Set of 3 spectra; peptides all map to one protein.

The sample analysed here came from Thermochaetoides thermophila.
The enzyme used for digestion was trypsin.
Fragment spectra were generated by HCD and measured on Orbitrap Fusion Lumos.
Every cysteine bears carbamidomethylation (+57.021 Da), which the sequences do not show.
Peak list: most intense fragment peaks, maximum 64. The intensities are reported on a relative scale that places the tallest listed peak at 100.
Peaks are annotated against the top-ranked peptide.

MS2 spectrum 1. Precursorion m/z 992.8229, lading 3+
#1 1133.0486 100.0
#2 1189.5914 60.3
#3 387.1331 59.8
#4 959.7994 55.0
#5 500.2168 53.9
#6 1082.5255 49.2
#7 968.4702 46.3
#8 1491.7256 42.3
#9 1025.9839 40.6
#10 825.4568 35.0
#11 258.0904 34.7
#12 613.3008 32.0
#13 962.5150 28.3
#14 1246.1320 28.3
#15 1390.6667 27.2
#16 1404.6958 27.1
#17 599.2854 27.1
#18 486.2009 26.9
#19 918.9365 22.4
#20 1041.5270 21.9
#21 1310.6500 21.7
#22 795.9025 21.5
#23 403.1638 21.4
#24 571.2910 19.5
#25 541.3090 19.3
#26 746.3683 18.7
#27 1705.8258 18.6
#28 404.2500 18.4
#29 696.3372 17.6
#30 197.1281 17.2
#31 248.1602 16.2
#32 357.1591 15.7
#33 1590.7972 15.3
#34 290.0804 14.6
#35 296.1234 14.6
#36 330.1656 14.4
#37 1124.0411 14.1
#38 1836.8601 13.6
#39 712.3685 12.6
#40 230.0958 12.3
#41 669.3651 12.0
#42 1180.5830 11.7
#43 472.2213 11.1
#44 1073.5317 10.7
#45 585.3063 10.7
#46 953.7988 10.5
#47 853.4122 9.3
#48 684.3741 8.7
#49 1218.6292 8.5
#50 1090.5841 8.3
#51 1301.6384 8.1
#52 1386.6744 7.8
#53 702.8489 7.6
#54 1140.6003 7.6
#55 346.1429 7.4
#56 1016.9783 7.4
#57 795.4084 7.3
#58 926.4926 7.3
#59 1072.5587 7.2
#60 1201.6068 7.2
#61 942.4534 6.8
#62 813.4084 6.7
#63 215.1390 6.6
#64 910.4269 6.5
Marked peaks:
197.1281 → b2
215.1390 → internal-LT
230.0958 → internal-PC-CO
248.1602 → y2
258.0904 → internal-PC
290.0804 → internal-CE
330.1656 → internal-TLD
346.1429 → internal-DVM
357.1591 → b3
387.1331 → internal-PCE
403.1638 → internal-CEL
404.2500 → y4
486.2009 → b4
500.2168 → internal-PCEL
541.3090 → y5
571.2910 → a5
599.2854 → b5
613.3008 → internal-PCELL
669.3651 → y6
684.3741 → a6
702.8489 → y13++
712.3685 → b6
746.3683 → y14++
795.4084 → b7-H2O
795.9025 → y15++
825.4568 → y8
853.4122 → y16++
910.4269 → y17-NH3++
918.9365 → y17++
926.4926 → b8
959.7994 → y26+++
962.5150 → y9
968.4702 → y18++
1016.9783 → y19-H2O++
1025.9839 → y19++
1041.5270 → b9
1072.5587 → y10-H2O
1082.5255 → y20++
1124.0411 → y21-H2O++
1133.0486 → y21++
1140.6003 → b10
1180.5830 → y22-H2O++
1189.5914 → y22++
1201.6068 → y11-NH3
1218.6292 → y11
1246.1320 → y23++
1301.6384 → y24-H2O++
1310.6500 → y24++
1386.6744 → b12
1390.6667 → y25++
1404.6958 → y13
1491.7256 → y14
1590.7972 → y15
1705.8258 → y16
1836.8601 → y17
First choice: VPCELLTLDVMDVSGEQQHGVQHGVTK [firm]

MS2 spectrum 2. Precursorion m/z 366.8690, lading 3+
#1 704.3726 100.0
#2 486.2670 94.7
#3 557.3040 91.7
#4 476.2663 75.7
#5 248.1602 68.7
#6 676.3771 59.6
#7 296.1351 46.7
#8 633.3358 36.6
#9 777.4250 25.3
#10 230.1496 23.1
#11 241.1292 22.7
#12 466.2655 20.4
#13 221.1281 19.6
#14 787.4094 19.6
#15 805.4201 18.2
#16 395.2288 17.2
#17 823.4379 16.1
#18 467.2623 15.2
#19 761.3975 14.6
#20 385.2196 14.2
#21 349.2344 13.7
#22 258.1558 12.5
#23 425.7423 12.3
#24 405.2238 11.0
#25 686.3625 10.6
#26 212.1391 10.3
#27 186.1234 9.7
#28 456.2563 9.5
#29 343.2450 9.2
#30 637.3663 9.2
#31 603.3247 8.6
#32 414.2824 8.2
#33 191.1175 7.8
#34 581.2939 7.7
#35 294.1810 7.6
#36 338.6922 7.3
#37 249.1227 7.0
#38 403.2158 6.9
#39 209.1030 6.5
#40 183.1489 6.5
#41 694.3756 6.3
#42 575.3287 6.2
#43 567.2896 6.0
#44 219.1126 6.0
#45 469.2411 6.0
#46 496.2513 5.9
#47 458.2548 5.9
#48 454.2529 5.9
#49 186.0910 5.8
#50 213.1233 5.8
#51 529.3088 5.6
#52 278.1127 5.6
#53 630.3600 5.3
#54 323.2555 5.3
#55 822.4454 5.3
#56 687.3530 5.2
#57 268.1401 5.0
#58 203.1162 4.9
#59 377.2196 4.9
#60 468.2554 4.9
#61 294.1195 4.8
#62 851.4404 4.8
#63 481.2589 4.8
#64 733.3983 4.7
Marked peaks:
191.1175 → internal-AF-CO
203.1162 → b3++
219.1126 → internal-AF
221.1281 → a2
230.1496 → y2-H2O
248.1602 → y2
249.1227 → b2
258.1558 → internal-TR
377.2196 → y3-H2O
385.2196 → internal-RLD
395.2288 → y3
405.2238 → b3
425.7423 → y7++
456.2563 → internal-RLDA
466.2655 → y4
467.2623 → y8-H2O++
476.2663 → y8++
486.2670 → internal-TRLD
581.2939 → y5
633.3358 → b5
676.3771 → a6
686.3625 → b6-H2O
694.3756 → y6
704.3726 → b6
851.4404 → b7
First choice: FTRLDAFTK [firm]

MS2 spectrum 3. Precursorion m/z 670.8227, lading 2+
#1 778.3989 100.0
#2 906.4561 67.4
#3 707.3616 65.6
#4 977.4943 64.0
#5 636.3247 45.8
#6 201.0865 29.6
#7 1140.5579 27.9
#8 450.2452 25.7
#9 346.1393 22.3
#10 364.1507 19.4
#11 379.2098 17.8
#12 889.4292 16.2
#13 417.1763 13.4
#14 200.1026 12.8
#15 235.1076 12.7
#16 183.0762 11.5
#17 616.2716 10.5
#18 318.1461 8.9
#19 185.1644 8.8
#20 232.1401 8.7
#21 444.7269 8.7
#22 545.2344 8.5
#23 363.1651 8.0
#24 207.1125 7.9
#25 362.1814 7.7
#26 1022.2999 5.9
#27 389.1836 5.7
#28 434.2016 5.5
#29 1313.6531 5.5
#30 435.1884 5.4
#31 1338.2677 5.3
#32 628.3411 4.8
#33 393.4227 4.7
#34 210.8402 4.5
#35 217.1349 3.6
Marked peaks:
183.0762 → b2-H2O
200.1026 → internal-AQ
201.0865 → b2
207.1125 → internal-AY-CO
232.1401 → y2
235.1076 → internal-AY
346.1393 → b3-H2O
362.1814 → y3-NH3
363.1651 → internal-YAQ
364.1507 → b3
379.2098 → y3
417.1763 → b4-H2O
434.2016 → internal-AYAQ
435.1884 → b4
450.2452 → y4
545.2344 → b5-H2O
616.2716 → b6-H2O
636.3247 → y5
707.3616 → y6
778.3989 → y7
889.4292 → y8-NH3
906.4561 → y8
977.4943 → y9
1140.5579 → y10
First choice: EAYAQAAWAFGR [firm]

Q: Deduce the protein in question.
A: Endoplasmic reticulum-Golgi intermediate compartment protein (CTHT_0054620, G0SBS5, Chaetomium thermophilum).

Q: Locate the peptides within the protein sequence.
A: FTRLDAFTK (7-15), VPCELLTLDVMDVSGEQQHGVQHGVTK (79-105), EAYAQAAWAFGR (166-177).

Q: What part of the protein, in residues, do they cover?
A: A total of 48 of 436 residues (11%).